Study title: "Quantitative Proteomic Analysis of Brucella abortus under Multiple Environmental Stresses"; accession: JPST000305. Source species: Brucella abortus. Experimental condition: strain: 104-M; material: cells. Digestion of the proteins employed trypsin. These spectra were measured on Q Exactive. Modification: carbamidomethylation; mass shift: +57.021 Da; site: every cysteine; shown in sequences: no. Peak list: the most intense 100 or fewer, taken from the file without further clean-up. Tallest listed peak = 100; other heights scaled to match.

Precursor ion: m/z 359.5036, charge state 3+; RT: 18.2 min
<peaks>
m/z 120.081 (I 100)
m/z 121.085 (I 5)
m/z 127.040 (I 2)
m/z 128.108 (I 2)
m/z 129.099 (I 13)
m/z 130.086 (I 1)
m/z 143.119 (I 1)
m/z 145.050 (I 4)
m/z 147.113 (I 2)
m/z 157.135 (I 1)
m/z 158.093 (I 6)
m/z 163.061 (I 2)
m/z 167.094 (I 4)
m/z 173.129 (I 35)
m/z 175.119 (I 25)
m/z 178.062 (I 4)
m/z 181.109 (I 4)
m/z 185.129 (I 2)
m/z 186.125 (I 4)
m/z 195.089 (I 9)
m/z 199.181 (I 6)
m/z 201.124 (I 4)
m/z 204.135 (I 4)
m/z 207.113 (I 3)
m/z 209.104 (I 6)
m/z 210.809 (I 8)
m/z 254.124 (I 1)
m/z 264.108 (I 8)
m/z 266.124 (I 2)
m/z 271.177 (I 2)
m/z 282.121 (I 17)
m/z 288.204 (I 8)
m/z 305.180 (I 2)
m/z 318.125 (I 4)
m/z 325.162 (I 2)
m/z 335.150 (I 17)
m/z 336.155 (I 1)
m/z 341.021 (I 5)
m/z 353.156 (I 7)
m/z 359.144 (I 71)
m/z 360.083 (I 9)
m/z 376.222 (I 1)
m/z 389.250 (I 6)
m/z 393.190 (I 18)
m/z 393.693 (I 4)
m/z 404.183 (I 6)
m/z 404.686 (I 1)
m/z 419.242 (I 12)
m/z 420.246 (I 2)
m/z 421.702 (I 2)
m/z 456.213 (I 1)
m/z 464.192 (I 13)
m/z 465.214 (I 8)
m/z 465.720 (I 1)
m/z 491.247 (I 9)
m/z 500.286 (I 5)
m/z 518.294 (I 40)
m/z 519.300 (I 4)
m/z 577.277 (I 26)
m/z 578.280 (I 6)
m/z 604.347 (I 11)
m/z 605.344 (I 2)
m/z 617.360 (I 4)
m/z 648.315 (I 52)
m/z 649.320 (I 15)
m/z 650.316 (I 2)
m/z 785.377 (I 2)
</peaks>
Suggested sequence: FSGHAIECR [firm]
Mods: only the fixed ones
Elemental formula: C45H69N15O14S
Mass error: +1.9 ppm
Matched intensity: 55%
Bond coverage: 8 of 8
Protein: Biotin carboxylase (accC, Q57DK3)
Stretches of unproven order: none
Fragment assignments:
mz,ion
120.081,Imm-F
121.085,Imm-F iso1
157.135,AI-CO internal
158.093,y1-NH3
167.094,GH-CO internal
175.119,y1
181.109,HA-CO internal
185.129,AI internal
195.089,GH internal
207.113,a2
209.104,HA internal
264.108,SGH-H2O internal
266.124,GHA internal
282.121,SGH internal
318.125,y2-NH3
335.150,y2
336.155,y2 iso1
353.156,SGHA internal
393.190,y6²⁺
393.693,y6²⁺ iso1
421.702,y7²⁺
456.213,y8-H2O²⁺
464.192,y3
465.214,y8²⁺
465.720,y8²⁺ iso1
577.277,y4
578.280,y4 iso1
648.315,y5
649.320,y5 iso1
785.377,y6